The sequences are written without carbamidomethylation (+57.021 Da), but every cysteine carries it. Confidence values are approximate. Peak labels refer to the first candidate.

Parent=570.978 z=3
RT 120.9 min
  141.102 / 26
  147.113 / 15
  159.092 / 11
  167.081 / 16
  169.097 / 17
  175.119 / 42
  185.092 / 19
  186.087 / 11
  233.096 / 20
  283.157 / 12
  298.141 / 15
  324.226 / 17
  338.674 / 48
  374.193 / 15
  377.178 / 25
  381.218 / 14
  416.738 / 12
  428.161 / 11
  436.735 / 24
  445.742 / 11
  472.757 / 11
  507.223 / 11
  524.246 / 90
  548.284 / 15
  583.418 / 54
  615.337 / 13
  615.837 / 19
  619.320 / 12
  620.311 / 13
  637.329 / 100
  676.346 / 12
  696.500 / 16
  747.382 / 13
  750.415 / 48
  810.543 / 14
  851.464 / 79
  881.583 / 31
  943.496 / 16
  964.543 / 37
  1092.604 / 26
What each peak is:
  175.119 y1
  377.178 y3
  524.246 y4
  637.329 y5
  750.415 y6
  851.464 y7
  964.543 y8
  1092.604 y9
  615.337 y10++
  169.097 b2
  298.141 b3
  619.320 b6
  747.382 b7
  374.193 b7++
  507.223 y4-NH3
  943.496 b9-H2O
  141.102 a2
  548.284 internal PEALH
  676.346 internal PEALHQ
  615.837 y10++ isotope
Interpretation: APEALHQITILFSDR (confidence 99%)
Modified residues: none
Elemental formula: C77H123N21O23
Calculated mass: 1709.9101 Da
Explained intensity: 62%
Observed mass: 1709.912 Da
Order not shown by the fragments: A1-P2, A4-L5, S13-D14

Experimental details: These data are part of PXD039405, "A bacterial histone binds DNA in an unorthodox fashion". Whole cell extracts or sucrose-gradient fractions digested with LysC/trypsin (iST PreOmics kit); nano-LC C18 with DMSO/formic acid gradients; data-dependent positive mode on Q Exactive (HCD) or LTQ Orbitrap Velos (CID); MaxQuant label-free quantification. Conditions of this sample: organism: Bdellovibrio bacteriovorus; material: cells; extract: whole cell extract; method: Q Exactive, HCD, 120 min gradient. Protein cleavage by trypsin. Fragmentation method: HCD.